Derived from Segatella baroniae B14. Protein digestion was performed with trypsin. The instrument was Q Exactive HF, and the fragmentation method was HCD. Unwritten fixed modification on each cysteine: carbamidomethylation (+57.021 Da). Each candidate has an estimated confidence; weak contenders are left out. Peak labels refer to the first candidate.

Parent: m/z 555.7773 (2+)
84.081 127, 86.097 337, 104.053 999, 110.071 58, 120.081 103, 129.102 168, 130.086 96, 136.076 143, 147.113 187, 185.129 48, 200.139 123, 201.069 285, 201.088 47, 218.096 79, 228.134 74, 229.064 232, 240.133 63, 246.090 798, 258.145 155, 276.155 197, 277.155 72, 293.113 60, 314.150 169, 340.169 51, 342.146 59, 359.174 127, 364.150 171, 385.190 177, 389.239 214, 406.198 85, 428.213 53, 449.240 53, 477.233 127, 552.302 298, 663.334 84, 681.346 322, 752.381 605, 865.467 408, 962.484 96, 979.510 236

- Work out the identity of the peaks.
  y1 +K = 147.113; y2 +E = 276.155; y3 +L = 389.239; y4 +Y = 552.302; y5 +E = 681.346; y6 +A = 752.381; y7 +L = 865.467; y8 +N = 979.510; b2 +MN = 246.090; b3 +L = 359.174; y1-H2O = 129.102; y1-NH3 = 130.086; y2-H2O = 258.145; y5-H2O = 663.334; y8-NH3 = 962.484; b2-NH3 = 229.064; b3-NH3 = 342.146; a2 = 218.096; LA internal = 185.129; NL-CO internal = 200.139; AE internal = 201.088; NL internal = 228.134; YL internal = 277.155; EY internal = 293.113; AEY internal = 364.150; EYL internal = 406.198; NLAE internal = 428.213; LAEY internal = 477.233; Imm-K-NH3 = 84.081; Imm-L/I = 86.097; Imm-M = 104.053; Imm-Y = 136.076

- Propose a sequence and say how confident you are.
  MNLAEYLEK
Estimated probability: 99%